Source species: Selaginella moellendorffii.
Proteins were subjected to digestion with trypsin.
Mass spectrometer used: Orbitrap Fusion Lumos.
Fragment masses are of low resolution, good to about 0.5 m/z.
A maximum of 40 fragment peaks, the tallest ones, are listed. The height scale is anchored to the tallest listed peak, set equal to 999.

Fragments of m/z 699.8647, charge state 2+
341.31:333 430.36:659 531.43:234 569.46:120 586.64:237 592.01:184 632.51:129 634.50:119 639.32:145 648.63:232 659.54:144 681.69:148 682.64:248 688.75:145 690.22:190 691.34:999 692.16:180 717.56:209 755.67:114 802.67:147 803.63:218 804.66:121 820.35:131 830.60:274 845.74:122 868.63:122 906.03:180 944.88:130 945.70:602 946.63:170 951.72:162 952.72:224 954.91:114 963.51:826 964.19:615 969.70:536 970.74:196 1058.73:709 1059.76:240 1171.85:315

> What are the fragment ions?
prec-H2O^2+: 691.34
y11: 1058.73
y4: 430.36
y10: 945.70
b10: 969.70
b3: 341.31
y12: 1171.85
y9: 830.60
y11 isotope: 1059.76
y12^2+: 586.64
y5: 531.43
b10-NH3: 952.72
b10 isotope: 970.74
y10 isotope: 946.63
b10-H2O: 951.72
y7: 659.54
b9: 868.63
b5: 569.46

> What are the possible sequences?
NLLLDGNGATPEGK
How sure: 0.99

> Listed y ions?
y4, y5, y7, y9, y10, y11 and y12.

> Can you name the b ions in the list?
b3, b5, b9 and b10.

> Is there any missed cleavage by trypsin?
It has none.

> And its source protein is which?
Probable glutamyl endopeptidase, chloroplastic (SELMODRAFT_135368, D8TA80), residues 446 to 459 (not unique: other genes encoding it, 1).